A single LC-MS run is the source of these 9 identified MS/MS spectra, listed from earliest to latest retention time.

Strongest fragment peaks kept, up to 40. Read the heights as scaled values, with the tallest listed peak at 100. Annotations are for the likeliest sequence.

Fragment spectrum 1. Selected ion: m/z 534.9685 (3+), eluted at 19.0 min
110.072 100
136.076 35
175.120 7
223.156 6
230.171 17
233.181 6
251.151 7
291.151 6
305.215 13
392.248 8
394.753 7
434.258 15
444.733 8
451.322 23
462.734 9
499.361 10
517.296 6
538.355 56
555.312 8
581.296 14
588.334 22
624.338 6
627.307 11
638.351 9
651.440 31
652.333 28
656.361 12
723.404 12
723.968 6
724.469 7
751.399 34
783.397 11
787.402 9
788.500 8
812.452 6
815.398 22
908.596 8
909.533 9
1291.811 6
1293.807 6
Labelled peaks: 110.07 is imm H | 538.36 is y2 | 136.08 is imm Y | 751.40 is b4-CH4SO | 651.44 is y3 | 652.33 is b3 | 451.32 is y1 | 588.33 is b3-CH4SO | 815.40 is b4 | 434.26 is b1 | 581.30 is b2 | 305.22 is intact tag | 787.40 is a4 | 788.50 is y4 | 251.15 is int HL | 394.75 is y4^2 | 624.34 is a3 | 223.16 is int HL-CO | 517.30 is b2-CH4SO
Peptide call: [TMTpro]-EM[Oxidation]AYHLSK[TMTpro] 0.99
Error: +6.5 ppm | Intensity explained: 71% | Bond coverage: 7 of 7 | Protein: 11-beta-hydroxysteroid dehydrogenase 1 (Hsd11b1, P50172) | Stretches of unproven order: none

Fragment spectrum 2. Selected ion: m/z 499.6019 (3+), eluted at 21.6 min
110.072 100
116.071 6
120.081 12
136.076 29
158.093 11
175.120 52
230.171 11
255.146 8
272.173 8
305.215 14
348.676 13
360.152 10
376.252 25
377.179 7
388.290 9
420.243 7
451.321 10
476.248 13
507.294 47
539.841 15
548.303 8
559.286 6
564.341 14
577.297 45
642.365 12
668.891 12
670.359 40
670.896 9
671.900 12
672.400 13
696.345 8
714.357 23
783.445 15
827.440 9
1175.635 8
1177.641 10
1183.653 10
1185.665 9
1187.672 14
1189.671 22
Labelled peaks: 110.07 is imm H | 175.12 is y1 | 507.29 is b2 | 577.30 is y5 | 670.36 is b3 | 136.08 is imm Y | 376.25 is b1 | 714.36 is y6 | 783.45 is b4 | 305.22 is intact tag | 476.25 is y4 | 348.68 is y6-H2O^2 | 642.37 is a3 | 158.09 is y1-NH3 | 360.15 is y3-NH3 | 827.44 is y7 | 696.35 is y6-H2O | 377.18 is y3 | 559.29 is y5-H2O
Peptide call: [TMTpro]-AMYLHTVSDR 0.99
Error: +4.1 ppm | Intensity explained: 68% | Bond coverage: 8 of 9 | Protein: Scavenger receptor class A member 5 (Scara5, Q8K299) | Stretches of unproven order: S8-D9

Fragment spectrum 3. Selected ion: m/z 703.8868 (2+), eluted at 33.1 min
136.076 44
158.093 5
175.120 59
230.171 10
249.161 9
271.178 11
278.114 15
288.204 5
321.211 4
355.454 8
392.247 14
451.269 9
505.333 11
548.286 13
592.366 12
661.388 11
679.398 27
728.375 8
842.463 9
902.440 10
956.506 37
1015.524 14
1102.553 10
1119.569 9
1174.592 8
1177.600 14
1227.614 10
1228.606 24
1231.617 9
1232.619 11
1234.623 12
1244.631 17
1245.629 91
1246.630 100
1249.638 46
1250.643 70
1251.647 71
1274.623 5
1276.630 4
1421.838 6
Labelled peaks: 175.12 is y1 | 136.08 is imm Y | 956.51 is b6 | 679.40 is b4 | 1015.52 is y8 | 392.25 is b1 | 548.29 is y4-NH3 | 592.37 is b3 | 661.39 is b4-H2O | 271.18 is y2-NH3 | 505.33 is b2 | 902.44 is y7 | 842.46 is b5 | 1119.57 is b7 | 451.27 is y3 | 728.38 is y5 | 288.20 is y2 | 158.09 is y1-NH3
Peptide call: [TMTpro]-SLSSYNYIR 0.99
Error: +4.6 ppm | Intensity explained: 36% | Bond coverage: 8 of 8 | Protein: Unconventional myosin-Id (Myo1d, Q5SYD0) | Stretches of unproven order: none

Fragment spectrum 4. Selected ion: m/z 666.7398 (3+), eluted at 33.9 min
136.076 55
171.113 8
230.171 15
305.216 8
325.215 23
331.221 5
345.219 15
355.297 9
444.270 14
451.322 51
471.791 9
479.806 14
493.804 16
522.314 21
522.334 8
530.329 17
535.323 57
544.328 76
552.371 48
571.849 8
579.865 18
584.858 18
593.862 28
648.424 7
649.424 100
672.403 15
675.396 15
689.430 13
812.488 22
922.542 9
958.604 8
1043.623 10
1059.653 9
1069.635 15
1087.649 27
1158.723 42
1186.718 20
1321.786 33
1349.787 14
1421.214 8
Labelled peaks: 649.42 is y3 | 544.33 is b7^2 | 535.32 is b7-H2O^2 | 136.08 is imm Y | 451.32 is y1 | 552.37 is y2 | 1158.72 is a8 | 1321.79 is a9 | 593.86 is b8^2 | 1087.65 is b7 | 325.22 is y3^2 | 812.49 is y4 | 1186.72 is b8 | 584.86 is b8-H2O^2 | 493.80 is b6^2 | 345.22 is b3^2 | 1069.64 is b7-H2O | 672.40 is b3-NH3 | 675.40 is b9^2 | 444.27 is b5^2 | 1349.79 is b9 | 689.43 is b3 | 1059.65 is a7 | 305.22 is intact tag
Peptide call: [TMTpro]-RVEPTVTVYPTK[TMTpro] 0.99
Error: +8.5 ppm | Intensity explained: 81% | Bond coverage: 8 of 11 | Stretches of unproven order: R1-E3, P4-T5

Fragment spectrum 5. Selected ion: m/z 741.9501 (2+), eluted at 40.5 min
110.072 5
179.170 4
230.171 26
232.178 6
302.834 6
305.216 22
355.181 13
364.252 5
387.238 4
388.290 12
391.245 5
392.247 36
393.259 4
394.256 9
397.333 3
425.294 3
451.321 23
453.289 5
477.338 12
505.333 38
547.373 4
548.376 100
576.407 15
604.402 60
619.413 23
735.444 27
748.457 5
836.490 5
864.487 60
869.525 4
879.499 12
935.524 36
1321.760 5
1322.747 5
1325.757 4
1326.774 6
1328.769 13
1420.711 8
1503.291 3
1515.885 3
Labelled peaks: 548.38 is y2 | 864.49 is b5 | 604.40 is b3 | 505.33 is b2 | 392.25 is b1 | 935.52 is b6 | 735.44 is b4 | 619.41 is y3 | 451.32 is y1 | 305.22 is intact tag | 576.41 is a3 | 879.50 is y5 | 477.34 is a2 | 748.46 is y4 | 364.25 is a1 | 836.49 is a5
Peptide call: [TMTpro]-SLVMEAPK[TMTpro] 0.99
Error: +5.6 ppm | Intensity explained: 75% | Bond coverage: 7 of 7 | Protein: Delta-sarcoglycan (Sgcd, P82347) | Stretches of unproven order: none

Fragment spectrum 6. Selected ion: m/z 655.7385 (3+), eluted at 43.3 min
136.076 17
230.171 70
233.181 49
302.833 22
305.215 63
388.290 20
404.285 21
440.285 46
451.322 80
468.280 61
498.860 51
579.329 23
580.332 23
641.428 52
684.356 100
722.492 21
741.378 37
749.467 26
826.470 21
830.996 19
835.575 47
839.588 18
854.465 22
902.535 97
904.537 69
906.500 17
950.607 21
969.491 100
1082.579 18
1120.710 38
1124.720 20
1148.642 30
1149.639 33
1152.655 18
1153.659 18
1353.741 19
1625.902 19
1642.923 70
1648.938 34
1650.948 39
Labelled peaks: 684.36 is b3 | 969.49 is b6 | 451.32 is y1 | 305.22 is intact tag | 468.28 is b1 | 641.43 is y6^2 | 498.86 is y3^2 | 440.29 is a1 | 741.38 is b4 | 749.47 is y8^2 | 854.47 is b5 | 826.47 is a5 | 1082.58 is b7 | 136.08 is imm Y
Peptide call: [TMTpro]-YTDGIDLK[TMTpro]K[TMTpro] 0.99
Error: +8.8 ppm | Intensity explained: 44% | Bond coverage: 7 of 8 | Protein: Collagen alpha-5(VI) chain (Col6a5, A6H584) | Stretches of unproven order: T2-D3

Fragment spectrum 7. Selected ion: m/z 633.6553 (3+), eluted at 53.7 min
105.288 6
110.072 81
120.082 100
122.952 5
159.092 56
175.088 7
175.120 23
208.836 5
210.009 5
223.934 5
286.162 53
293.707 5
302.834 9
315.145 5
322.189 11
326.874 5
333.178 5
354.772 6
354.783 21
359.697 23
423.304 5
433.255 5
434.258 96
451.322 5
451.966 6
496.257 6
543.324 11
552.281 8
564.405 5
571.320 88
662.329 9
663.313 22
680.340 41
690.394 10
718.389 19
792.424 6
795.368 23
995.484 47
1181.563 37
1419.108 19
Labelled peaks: 120.08 is imm F | 434.26 is b1 | 571.32 is b2 | 110.07 is imm H | 159.09 is imm W | 286.16 is b2^2 | 995.48 is y8 | 680.34 is y5 | 1181.56 is y9 | 175.12 is y1 | 795.37 is y6 | 359.70 is b3^2 | 663.31 is y5-NH3 | 718.39 is b3 | 322.19 is y2 | 543.32 is a2 | 690.39 is a3 | 662.33 is y5-H2O | 552.28 is y4 | 496.26 is b5^2
Peptide call: [TMTpro]-EHFWSIDQTEFR 0.99
Error: +8.3 ppm | Intensity explained: 84% | Bond coverage: 10 of 11 | Protein: Myoferlin (Myof, Q69ZN7) | Stretches of unproven order: T9-E10

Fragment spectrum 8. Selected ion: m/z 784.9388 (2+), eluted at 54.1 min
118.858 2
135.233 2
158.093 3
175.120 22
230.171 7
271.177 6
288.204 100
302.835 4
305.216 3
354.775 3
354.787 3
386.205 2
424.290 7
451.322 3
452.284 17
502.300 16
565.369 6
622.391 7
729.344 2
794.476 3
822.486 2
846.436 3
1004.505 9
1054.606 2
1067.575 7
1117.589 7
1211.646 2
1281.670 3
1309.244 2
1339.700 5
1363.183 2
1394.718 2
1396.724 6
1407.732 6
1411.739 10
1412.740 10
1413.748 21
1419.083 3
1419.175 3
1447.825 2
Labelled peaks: 288.20 is y2 | 175.12 is y1 | 452.28 is b1 | 502.30 is y4 | 1004.51 is y10 | 622.39 is b3 | 1117.59 is y11 | 424.29 is a1 | 1067.58 is b8 | 565.37 is b2 | 271.18 is y2-NH3 | 305.22 is intact tag | 846.44 is y8 | 1281.67 is b10 | 794.48 is b5 | 158.09 is y1-NH3 | 386.21 is y3-NH3
Peptide call: [TMTpro]-FLGTAGTDVDLR 0.99
Error: +6.4 ppm | Intensity explained: 68% | Bond coverage: 8 of 11 | Protein: FH1/FH2 domain-containing protein 1 (Fhod1, Q6P9Q4) | Stretches of unproven order: G6-D8, V9-D10

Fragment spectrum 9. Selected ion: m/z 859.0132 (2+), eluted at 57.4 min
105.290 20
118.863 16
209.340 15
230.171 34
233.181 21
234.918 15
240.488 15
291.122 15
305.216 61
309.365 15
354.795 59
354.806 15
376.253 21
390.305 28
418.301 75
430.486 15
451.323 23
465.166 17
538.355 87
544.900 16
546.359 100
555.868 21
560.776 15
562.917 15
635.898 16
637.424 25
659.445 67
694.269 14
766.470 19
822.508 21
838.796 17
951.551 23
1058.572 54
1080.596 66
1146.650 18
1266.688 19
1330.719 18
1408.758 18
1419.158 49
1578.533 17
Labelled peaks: 546.36 is b2 | 538.36 is y2 | 418.30 is b1 | 659.45 is b3 | 1080.60 is b6 | 305.22 is intact tag | 1058.57 is y6 | 390.31 is a1 | 637.42 is y3 | 451.32 is y1 | 951.55 is b5 | 822.51 is b4 | 1266.69 is b8 | 766.47 is y4
Peptide call: [TMTpro]-LQLYEEVSK[TMTpro] 0.99
Error: +9.5 ppm | Intensity explained: 56% | Bond coverage: 8 of 8 | Protein: N-alpha-acetyltransferase 16, NatA auxiliary subunit (Naa16, Q9DBB4) | Stretches of unproven order: none

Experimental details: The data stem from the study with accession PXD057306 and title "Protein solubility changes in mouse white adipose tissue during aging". The specimen is from Mus musculus. Protein cleavage by trypsin. The mass spectrometer used was Q Exactive HF, with HCD as the fragmentation method.